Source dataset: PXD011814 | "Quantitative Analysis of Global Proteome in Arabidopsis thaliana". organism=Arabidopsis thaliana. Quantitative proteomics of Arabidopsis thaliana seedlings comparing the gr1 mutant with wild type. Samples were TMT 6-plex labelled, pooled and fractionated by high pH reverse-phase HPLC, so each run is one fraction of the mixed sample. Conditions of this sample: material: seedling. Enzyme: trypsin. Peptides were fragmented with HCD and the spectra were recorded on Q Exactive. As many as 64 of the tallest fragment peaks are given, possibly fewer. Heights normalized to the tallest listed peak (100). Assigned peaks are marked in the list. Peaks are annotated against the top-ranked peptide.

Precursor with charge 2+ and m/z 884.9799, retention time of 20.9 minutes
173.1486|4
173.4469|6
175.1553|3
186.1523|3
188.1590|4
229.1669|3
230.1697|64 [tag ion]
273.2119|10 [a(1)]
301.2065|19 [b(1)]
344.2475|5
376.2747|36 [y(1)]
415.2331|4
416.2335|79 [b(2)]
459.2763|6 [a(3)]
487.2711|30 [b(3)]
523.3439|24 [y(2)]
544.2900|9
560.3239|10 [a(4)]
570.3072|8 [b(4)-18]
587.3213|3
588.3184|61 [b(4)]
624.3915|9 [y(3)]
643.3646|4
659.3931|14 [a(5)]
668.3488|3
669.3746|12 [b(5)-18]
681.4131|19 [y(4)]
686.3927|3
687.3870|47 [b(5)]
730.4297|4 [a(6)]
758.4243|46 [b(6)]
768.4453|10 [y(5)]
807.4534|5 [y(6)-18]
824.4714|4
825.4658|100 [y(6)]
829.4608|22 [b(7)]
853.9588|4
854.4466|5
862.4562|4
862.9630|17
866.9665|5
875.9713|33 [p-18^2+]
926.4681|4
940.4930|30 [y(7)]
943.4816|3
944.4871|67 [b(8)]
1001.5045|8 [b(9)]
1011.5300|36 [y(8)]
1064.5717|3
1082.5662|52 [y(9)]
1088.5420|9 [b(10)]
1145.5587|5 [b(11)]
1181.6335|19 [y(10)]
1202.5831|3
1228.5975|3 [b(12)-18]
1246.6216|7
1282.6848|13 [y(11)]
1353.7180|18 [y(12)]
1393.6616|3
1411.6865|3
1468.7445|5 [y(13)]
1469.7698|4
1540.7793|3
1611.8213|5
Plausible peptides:
1. (+229.16)-ADATVAADGSGTFK(+229.16): confident, 99%
Modifications: a TMT 6/10/11-plex tag on the N-terminus and a TMT 6/10/11-plex tag on K14
Chemical formula: C71[13C]8H127N17[15N]2O26
Theoretical neutral mass: 1767.9409 Da
Intensity explained: 88%
Backbone bonds with an ion: 13 of 13
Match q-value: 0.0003